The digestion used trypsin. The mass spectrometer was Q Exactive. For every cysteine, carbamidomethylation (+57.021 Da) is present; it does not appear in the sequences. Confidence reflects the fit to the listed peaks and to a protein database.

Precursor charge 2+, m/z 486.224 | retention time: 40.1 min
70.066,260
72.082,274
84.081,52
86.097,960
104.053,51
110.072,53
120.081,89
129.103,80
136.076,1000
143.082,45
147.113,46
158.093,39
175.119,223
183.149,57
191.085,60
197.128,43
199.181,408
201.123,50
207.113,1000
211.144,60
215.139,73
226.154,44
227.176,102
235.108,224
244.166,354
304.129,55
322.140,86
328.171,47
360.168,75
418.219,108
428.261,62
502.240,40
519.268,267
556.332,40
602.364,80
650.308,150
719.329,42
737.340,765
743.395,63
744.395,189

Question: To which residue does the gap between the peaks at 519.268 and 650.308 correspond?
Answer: The difference is 131.040, which corresponds to methionine (M), residue mass 131.040.

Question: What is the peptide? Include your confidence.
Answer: {"AYSMTGWR": "99%"}

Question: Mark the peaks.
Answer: 104.053 (imm(M)); 136.076 (imm(Y)); 158.093 (y1-NH3); 175.119 (y1); 207.113 (a2); 235.108 (b2); 304.129 (b3-H2O); 322.140 (b3); 360.168 (y6-H2O^2+); 418.219 (y3); 502.240 (y4-NH3); 519.268 (y4); 650.308 (y5); 719.329 (y6-H2O); 737.340 (y6)

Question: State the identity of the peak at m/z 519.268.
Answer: The identity of the m/z 519.268 peak is y4: the last 4 residues (TGWR), charge 1+.

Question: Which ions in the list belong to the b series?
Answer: b2 and b3.

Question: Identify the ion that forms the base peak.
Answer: Peak m/z 136.076 -> imm(Y): the immonium ion of tyrosine.